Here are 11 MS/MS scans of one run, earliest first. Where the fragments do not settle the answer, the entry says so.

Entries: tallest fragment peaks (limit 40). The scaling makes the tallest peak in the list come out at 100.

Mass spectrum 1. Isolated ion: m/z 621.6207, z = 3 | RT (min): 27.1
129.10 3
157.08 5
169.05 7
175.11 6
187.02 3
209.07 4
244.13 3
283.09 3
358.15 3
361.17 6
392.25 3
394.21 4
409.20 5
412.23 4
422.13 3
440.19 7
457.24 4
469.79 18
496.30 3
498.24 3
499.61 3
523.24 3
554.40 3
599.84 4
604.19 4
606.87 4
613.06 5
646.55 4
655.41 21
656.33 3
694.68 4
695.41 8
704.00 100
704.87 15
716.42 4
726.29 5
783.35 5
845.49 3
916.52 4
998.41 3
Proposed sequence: VGEGNPPVN(+0.98)NTGPMHGER
Conf.: good, 95%
Could also be: none in contention
Intensity explained: 64% | Order not shown by the fragments: V1-N5, V8-N9, N10-T11, P13-M14, G16-E17
Fragment ions:
* 175.11 = y1
* 361.17 = y3
* 498.24 = y4
* 726.29 = y6
* 783.35 = y7
* 392.25 = y7^2
* 998.41 = y9
* 606.87 = y11^2
* 655.41 = y12^2
* 704.00 = y13^2
* 469.79 = y13^3
* 457.24 = b5
* 554.40 = b6
* 440.19 = b5-NH3
* 129.10 = a2

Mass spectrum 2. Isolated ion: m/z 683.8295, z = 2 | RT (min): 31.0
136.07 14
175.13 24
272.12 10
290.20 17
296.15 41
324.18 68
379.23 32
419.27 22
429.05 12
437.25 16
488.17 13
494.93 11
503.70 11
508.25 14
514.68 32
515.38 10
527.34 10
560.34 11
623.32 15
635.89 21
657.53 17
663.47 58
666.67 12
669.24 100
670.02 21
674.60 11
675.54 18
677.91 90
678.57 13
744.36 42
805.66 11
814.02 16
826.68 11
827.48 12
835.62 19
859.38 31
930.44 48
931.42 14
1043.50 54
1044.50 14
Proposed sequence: HWLAN(+0.98)GAQPTDR
Conf.: firm, 99%
Could also be: none in contention
Intensity explained: 44% | Order not shown by the fragments: H1-W2, G6-Q8, P9-T10
Fragment ions:
* 175.13 = y1
* 290.20 = y2
* 488.17 = y4
* 744.36 = y7
* 859.38 = y8
* 930.44 = y9
* 1043.50 = y10
* 324.18 = b2
* 437.25 = b3
* 508.25 = b4
* 623.32 = b5
* 272.12 = y2-H2O
* 419.27 = b3-H2O
* 296.15 = a2
* 931.42 = y9 iso1
* 1044.50 = y10 iso1

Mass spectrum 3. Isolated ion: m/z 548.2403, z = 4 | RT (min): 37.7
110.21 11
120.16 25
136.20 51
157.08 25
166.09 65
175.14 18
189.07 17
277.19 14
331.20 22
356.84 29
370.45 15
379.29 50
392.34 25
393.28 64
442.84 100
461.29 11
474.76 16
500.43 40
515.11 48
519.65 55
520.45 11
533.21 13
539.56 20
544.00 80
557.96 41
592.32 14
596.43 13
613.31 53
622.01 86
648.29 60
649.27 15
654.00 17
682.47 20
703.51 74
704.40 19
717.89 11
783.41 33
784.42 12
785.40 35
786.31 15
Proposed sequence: (+43.01)-DRAFDHYQDDGAFYDRR
Conf.: tentative, 60%
Could also be: none in contention
Fragment ions:
* 175.14 = y1
* 331.20 = y2
* 166.09 = y2^2
* 442.84 = y7^2
* 500.43 = y8^2
* 557.96 = y9^2
* 622.01 = y10^2
* 703.51 = y11^2
* 533.21 = b4
* 648.29 = b5
* 785.40 = b6
* 393.28 = b6^2
* 474.76 = b7^2
* 596.43 = b9^2
* 654.00 = b10^2
* 682.47 = b11^2
* 717.89 = b12^2
* 157.08 = y1-H2O
* 592.32 = y4-NH3
* 544.00 = parent-H2O^4
* 110.21 = imm H
* 120.16 = imm F
* 136.20 = imm Y
* 649.27 = b5 iso1
* 786.31 = b6 iso1

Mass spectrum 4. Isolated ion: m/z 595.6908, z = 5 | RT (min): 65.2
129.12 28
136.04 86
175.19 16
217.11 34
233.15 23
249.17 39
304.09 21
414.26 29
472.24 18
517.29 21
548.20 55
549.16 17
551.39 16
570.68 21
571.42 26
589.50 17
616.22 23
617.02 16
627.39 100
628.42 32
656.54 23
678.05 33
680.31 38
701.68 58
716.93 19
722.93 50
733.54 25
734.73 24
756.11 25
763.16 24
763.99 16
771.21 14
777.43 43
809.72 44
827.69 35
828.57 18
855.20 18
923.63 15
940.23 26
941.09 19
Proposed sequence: MLDGMPYGDDPKEGIVDGQTFRHPGLK picked at isotope +1
Conf.: good, 90%
Could also be: none in contention
Intensity explained: 52% | Order not shown by the fragments: M1-M5, G8-D10, P11-K12, G14-I15, V16-R22, P24-K27
Fragment ions:
* 414.26 = y4
* 551.39 = y5
* 678.05 = y12^2
* 763.16 = y14^2
* 827.69 = y15^2
* 940.23 = y17^2
* 722.93 = y20^3
* 777.43 = y21^3
* 809.72 = y22^3
* 548.20 = b5
* 129.12 = y1-H2O
* 217.11 = a2
* 627.39 = y17^3 or b6-H2O
* 136.04 = imm Y
* 549.16 = b5 iso1

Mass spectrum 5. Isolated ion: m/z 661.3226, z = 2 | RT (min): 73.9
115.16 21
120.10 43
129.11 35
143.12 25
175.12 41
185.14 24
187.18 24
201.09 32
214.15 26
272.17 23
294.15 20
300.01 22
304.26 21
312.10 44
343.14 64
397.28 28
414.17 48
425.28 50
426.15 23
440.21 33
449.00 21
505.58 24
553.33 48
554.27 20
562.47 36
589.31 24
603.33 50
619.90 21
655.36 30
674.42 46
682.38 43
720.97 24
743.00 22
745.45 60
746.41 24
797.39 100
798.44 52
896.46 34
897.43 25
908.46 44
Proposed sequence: (+43.01)-VAEAYAAGLEER
Conf.: good, 85%
Could also be: none in contention
Intensity explained: 34% | Order not shown by the fragments: G8-E10
Fragment ions:
* 175.12 = y1
* 304.26 = y2
* 603.33 = y5
* 674.42 = y6
* 745.45 = y7
* 908.46 = y8
* 143.12 = b1
* 214.15 = b2
* 343.14 = b3
* 414.17 = b4
* 115.16 = a1
* 746.41 = y7 iso1

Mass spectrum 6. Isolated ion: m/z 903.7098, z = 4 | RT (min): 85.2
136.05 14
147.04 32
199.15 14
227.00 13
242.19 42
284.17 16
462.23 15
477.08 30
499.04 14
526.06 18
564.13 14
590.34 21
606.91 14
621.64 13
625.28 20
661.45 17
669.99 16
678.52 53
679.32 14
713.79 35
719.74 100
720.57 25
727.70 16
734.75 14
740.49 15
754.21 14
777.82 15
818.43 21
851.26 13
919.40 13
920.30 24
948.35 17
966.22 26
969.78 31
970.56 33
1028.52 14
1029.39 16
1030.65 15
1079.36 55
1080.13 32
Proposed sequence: LQLGYSHDVNIDVPEGLEVKTPDATTVEISGADK picked at isotope +1
Conf.: good, 90%
Could also be: none in contention
Intensity explained: 45% | Order not shown by the fragments: L1-Q2, L3-D12, G16-T25, V27-E28, S30-D33
Fragment ions:
* 147.04 = y1
* 477.08 = y5
* 590.34 = y6
* 818.43 = y8
* 919.40 = y9
* 966.22 = y19^2
* 1030.65 = y20^2
* 1079.36 = y21^2
* 242.19 = b2
* 678.52 = b12^2
* 719.74 = y21^3 or y7
* 136.05 = imm Y

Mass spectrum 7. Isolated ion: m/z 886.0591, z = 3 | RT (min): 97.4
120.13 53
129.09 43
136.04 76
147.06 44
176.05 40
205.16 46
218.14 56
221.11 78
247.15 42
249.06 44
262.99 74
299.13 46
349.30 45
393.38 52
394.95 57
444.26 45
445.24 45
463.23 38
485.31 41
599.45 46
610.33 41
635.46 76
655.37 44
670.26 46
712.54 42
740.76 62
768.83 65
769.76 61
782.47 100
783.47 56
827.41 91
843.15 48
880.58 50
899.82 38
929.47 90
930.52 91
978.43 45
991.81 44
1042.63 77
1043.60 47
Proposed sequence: MTYQMWKEVMDTNLGGC(+57.02)FNMAK picked at isotope +1
Conf.: good, 90%
Could also be: none in contention
Intensity explained: 30% | Order not shown by the fragments: M1-M5, W6-K7, E8-V9, M10-G15, G16-C17
Fragment ions:
* 147.06 = y1
* 218.14 = y2
* 349.30 = y3
* 463.23 = y4
* 610.33 = y5
* 827.41 = y7
* 655.37 = b5
* 485.31 = b7^2
* 599.45 = b9^2
* 129.09 = y1-H2O
* 205.16 = a2
* 120.13 = imm F
* 136.04 = imm Y

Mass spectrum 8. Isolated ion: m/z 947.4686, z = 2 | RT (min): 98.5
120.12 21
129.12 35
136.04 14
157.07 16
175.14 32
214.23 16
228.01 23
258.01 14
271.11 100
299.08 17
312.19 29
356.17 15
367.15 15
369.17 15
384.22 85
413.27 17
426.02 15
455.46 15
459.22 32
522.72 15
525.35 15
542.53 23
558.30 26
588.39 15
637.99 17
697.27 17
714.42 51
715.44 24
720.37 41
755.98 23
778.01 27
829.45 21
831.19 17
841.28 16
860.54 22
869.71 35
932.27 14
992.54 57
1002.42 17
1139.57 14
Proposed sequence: (+43.01)-IGGLANEGFYDGVVFHR
Conf.: good, 90%
Could also be: none in contention
Intensity explained: 69% | Order not shown by the fragments: N6-G8, G12-V13
Fragment ions:
* 175.14 = y1
* 312.19 = y2
* 459.22 = y3
* 558.30 = y4
* 714.42 = y6
* 829.45 = y7
* 992.54 = y8
* 1139.57 = y9
* 720.37 = y12^2
* 755.98 = y13^2
* 869.71 = y16^2
* 157.07 = b1
* 214.23 = b2
* 271.11 = b3
* 384.22 = b4
* 129.12 = a1
* 356.17 = a4
* 860.54 = b16^2 or y16-H2O^2
* 120.12 = imm F
* 136.04 = imm Y
* 715.44 = y6 iso1

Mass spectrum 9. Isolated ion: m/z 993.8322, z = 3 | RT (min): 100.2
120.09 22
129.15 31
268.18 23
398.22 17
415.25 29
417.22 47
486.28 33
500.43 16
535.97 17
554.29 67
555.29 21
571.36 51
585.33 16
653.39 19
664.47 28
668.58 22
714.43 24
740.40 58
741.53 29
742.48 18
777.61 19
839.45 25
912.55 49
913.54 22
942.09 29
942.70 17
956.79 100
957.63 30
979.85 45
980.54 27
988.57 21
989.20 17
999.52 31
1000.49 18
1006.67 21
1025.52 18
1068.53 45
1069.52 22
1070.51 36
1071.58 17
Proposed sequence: (+43.01)-LKDGNPDSVVPGLFAVGEAAC(+57.02)VSVHGANR
Conf.: speculative, 35%
Could also be: none in contention
Fragment ions:
* 417.22 = y4
* 554.29 = y5
* 653.39 = y6
* 740.40 = y7
* 839.45 = y8
* 999.52 = y9
* 500.43 = y9^2
* 1070.51 = y10
* 535.97 = y10^2
* 664.47 = y13^2
* 956.79 = y19^2
* 942.09 = y28^3
* 1068.53 = b10
* 668.58 = b13^2
* 777.61 = b15^2
* 268.18 = b2-NH3
* 129.15 = a1
* 571.36 = b5 or y11^2
* 120.09 = imm F
* 555.29 = y5 iso1
* 741.53 = y7 iso1
* 1000.49 = y9 iso1
* 1069.52 = b10 iso1
* 1071.58 = y10 iso1

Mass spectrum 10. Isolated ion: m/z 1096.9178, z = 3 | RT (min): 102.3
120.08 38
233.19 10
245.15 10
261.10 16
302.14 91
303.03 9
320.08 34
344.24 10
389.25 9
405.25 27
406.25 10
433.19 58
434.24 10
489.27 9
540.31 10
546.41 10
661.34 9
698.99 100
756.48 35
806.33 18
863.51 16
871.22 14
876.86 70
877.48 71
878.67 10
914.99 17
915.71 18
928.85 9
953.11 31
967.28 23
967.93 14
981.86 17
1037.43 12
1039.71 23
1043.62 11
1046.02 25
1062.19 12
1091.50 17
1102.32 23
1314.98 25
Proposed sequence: ATFIIDPDNVIQHVTIN(+0.98)GLNVGRNPAETLR
Conf.: good, 85%
Could also be: none in contention
Intensity explained: 68% | Order not shown by the fragments: A1-T2, P7-D8, N9-V10, H13-V14, T15-I16, G18-E27, T28-R30
Fragment ions:
* 389.25 = y3
* 698.99 = y13^2
* 756.48 = y14^2
* 863.51 = y16^2
* 981.86 = y18^2
* 1046.02 = y19^2
* 1102.32 = y20^2
* 806.33 = y22^3
* 1314.98 = y24^2
* 876.86 = y24^3
* 953.11 = y26^3
* 1039.71 = y28^3
* 320.08 = b3
* 433.19 = b4
* 546.41 = b5
* 661.34 = b6
* 302.14 = b3-H2O
* 405.25 = a4
* 120.08 = imm F
* 434.24 = b4 iso1

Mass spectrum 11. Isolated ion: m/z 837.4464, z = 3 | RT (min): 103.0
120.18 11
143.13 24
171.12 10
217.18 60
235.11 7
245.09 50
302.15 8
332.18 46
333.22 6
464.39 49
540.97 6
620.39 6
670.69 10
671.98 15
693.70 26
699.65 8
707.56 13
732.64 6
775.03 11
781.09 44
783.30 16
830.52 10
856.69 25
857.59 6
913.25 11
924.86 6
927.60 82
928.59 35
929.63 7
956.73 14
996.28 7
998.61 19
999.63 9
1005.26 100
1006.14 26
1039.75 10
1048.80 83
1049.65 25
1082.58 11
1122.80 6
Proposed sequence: AVPFSPSLFSAE(+14.02)AGHAPPLGIAGFR
Conf.: speculative, 35%
Could also be: none in contention
Fragment ions:
* 620.39 = y6
* 830.52 = y8
* 927.60 = y9
* 464.39 = y9^2
* 998.61 = y10
* 856.69 = y17^2
* 913.25 = y18^2
* 956.73 = y19^2
* 1005.26 = y20^2
* 670.69 = y20^3
* 1048.80 = y21^2
* 699.65 = y21^3
* 781.09 = y23^3
* 171.12 = b2
* 996.28 = y20-H2O^2
* 1039.75 = y21-H2O^2
* 143.13 = a2
* 693.70 = y21-H2O^3 or y21-NH3^3
* 783.30 = y16^2 or b16-H2O^2
* 120.18 = imm F
* 928.59 = y9 iso1
* 999.63 = y10 iso1

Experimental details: The study's record names Rhizobium sp. Leaf68 and Sphingomonas sp. Leaf257. Protease: trypsin. Instrument: Orbitrap Fusion (fragmentation by HCD). Low-resolution MS/MS; allow 0.5 m/z on fragment masses.